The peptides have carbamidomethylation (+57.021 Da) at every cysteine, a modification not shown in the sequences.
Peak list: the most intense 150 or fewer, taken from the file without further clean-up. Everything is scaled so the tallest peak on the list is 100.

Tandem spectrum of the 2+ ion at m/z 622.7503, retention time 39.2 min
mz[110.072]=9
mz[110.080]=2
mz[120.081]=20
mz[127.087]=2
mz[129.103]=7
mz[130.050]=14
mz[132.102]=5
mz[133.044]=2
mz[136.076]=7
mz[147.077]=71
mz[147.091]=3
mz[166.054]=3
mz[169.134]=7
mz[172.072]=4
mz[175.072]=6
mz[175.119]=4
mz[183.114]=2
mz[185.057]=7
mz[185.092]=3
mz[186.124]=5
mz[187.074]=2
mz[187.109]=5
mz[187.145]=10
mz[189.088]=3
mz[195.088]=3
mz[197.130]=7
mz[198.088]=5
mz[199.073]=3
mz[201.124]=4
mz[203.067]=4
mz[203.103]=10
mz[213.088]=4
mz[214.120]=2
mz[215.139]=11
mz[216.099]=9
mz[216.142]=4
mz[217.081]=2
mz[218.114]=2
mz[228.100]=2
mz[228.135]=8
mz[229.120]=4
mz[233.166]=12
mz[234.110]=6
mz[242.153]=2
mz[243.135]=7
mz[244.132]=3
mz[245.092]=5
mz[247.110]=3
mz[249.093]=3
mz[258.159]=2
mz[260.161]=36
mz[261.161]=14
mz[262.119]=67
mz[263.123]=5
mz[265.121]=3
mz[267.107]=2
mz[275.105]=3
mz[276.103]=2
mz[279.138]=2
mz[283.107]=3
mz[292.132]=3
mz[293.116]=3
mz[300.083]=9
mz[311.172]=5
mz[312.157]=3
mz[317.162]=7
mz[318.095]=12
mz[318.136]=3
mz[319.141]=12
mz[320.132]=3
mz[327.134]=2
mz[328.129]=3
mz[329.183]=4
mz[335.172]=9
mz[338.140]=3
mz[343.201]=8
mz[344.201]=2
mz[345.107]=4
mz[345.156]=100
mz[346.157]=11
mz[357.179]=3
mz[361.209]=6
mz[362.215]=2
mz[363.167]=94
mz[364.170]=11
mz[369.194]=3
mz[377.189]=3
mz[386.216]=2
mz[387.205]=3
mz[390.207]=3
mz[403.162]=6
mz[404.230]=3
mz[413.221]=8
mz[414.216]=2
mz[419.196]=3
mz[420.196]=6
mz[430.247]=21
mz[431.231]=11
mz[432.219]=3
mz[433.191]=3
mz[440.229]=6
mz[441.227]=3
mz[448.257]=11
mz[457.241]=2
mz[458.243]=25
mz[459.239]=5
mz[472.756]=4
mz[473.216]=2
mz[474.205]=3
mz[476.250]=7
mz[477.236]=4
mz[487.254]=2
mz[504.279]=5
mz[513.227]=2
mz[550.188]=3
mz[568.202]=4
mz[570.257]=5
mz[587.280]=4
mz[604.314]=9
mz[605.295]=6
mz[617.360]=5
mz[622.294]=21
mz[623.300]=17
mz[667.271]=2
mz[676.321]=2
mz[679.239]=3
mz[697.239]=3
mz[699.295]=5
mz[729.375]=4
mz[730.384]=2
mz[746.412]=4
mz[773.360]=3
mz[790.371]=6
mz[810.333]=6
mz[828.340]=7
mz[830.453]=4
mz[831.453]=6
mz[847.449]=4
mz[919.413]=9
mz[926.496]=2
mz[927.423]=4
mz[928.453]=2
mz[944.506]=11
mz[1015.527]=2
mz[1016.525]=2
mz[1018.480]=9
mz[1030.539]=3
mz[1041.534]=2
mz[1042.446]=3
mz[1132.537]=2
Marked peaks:
132.102 → y1
513.227 → y4
570.257 → y5
699.295 → y6
828.340 → y7
927.423 → y8
1042.446 → y9
203.067 → b2
318.095 → b3
243.135 → y2-H2O
810.333 → y7-H2O
185.057 → b2-H2O
300.083 → b3-H2O
175.072 → a2
110.072 → imm. H
ID: DSDVEEGHDEL, probability 90%
Mods: none
Elemental formula: C49H73N13O25
Calculated monoisotopic mass: 1243.4841 Da
Precursor error: +1.6 ppm
Intensity explained: 8%
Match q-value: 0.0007
Source protein: Protein disulfide-isomerase (p4hb, A0A0R4IPV5)
Position in protein: 499-509
Species: Danio rerio
Observed mass: 1243.486 Da
Peptide ends: one end was not made by the enzyme
Residues whose order the peaks leave open: D1-S2, H8-E10

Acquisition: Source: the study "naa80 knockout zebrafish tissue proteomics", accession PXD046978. Species: Danio rerio. Tissue lysis in NP-40 buffer, reduction/alkylation, protein aggregation capture on magnetic beads, trypsin/LysC digestion, C18 desalting; nanoLC 50 cm C18, 195 min gradient, Orbitrap Exploris 480 DDA Top15 HCD. Experimental condition: material: gut; genotype: wild type. The sample was digested using trypsin. Spectra from Orbitrap Exploris 480, fragmentation method HCD.